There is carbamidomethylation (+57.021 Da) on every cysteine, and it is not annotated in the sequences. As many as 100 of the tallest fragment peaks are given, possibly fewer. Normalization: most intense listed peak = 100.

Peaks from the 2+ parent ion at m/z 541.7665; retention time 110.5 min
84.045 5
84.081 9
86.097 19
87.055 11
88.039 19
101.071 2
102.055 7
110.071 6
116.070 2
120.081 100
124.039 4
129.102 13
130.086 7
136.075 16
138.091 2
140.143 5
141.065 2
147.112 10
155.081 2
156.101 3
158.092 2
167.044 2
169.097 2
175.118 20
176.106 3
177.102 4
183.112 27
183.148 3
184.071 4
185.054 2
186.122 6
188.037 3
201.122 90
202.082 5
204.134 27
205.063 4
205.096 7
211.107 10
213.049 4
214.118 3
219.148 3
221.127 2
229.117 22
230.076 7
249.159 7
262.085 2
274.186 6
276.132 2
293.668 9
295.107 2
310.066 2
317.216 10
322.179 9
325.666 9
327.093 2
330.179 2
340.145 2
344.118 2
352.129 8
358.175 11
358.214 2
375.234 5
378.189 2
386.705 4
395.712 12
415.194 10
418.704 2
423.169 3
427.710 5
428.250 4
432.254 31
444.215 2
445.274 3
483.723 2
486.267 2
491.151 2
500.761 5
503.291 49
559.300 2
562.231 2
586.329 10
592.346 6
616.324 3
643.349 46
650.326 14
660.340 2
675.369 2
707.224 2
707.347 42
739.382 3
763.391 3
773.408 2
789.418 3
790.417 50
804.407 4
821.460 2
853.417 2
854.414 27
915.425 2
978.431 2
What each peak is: 175.118 (y1 +R); 274.186 (y2 +V); 375.234 (y3 +T); 432.254 (y4 +G); 503.291 (y5 +A); 650.326 (y6 +M[Oxidation]); 325.666 (y6(2+)); 707.347 (y7 +G); 854.414 (y8 +F); 427.710 (y8(2+)); 229.117 (b2 +EV); 158.092 (y1-17); 486.267 (y5-17); 586.329 (y6-64); 293.668 (y6-64(2+)); 643.349 (y7-64); 790.417 (y8-64); 395.712 (y8-64(2+)); 418.704 (y8-18(2+)); 211.107 (b2-18); 358.175 (b3-18); 415.194 (b4-18); 562.231 (b5-18); 102.055 (a1); 201.122 (a2); 177.102 (internal-FG-28); 205.063 (internal-GM[Oxidation]); 205.096 (internal-FG); 352.129 (internal-FGM[Oxidation]); 423.169 (internal-FGM[Oxidation]A); 84.045 (immonium E-18); 120.081 (immonium F)
Peptide matches:
* EVFGM[Oxidation]AGTVR [99%]
PTMs: oxidation on M5
Elemental formula: C46H75N13O15S
Calculated mass: 1081.5226 Da
Error: -3.9 ppm
Matched intensity: 65%
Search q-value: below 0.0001
Protein match: Myelin expression factor 2 (myef2, Q32PS6)
Species: Danio rerio
Observed mass: 1081.518 Da
Residues whose order the peaks leave open: E1-V2

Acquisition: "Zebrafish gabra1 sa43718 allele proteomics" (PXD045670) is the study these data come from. Organism(s): Danio rerio. The sample: material: whole brain homogenate. Protease: trypsin. The data come from Q Exactive.